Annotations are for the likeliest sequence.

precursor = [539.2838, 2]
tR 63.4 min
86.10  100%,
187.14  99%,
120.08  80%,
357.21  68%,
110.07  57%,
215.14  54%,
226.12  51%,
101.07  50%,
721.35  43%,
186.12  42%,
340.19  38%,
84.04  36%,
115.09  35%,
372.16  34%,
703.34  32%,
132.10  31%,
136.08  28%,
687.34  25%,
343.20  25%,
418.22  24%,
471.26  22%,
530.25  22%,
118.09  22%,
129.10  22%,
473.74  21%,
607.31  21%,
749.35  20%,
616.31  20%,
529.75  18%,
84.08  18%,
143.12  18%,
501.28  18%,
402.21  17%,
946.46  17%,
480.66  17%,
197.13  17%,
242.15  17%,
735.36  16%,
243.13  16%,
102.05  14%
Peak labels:
imm. Q-NH3 84.04
imm. L/I 86.10
imm. Q 101.07
y1 132.10
imm. Y 136.08
a2 187.14
b2-H2O 197.13
b2 215.14
internal PQ 226.12
y2-H2O 242.15
y2-NH3 243.13
y3-NH3 340.19
b3 343.20
y3 357.21
y4 471.26
b5 607.31
b6-H2O 703.34
b6 721.35
y6 735.36
b8 946.46
Assignment: TLQYTNPQL
Confidence: 0.99
Formula: C48H76N12O16 | Calculated monoisotopic mass: 1076.5502 Da | Precursor error: +2.6 ppm | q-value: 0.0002 | Protein's organism: Homo sapiens | Neutral mass: 1076.553 Da | Residues the ladder does not order: T1-L2, Y4-T5, P7-Q8

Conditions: Biological source: Homo sapiens. The sample: run type: fraction series; strain: SK-N-MC expressing HLA-A*02:01; material: cells; health: Ewing sarcoma; treatment: interferon gamma; dose: 100 IU/mL; time: 24 h; extract: HLA class I peptides (bb7.2 immunoprecipitation); fraction: 6. Peptides analyzed as is, no protease digest. Mass spectrometer Orbitrap Fusion, fragmentation HCD.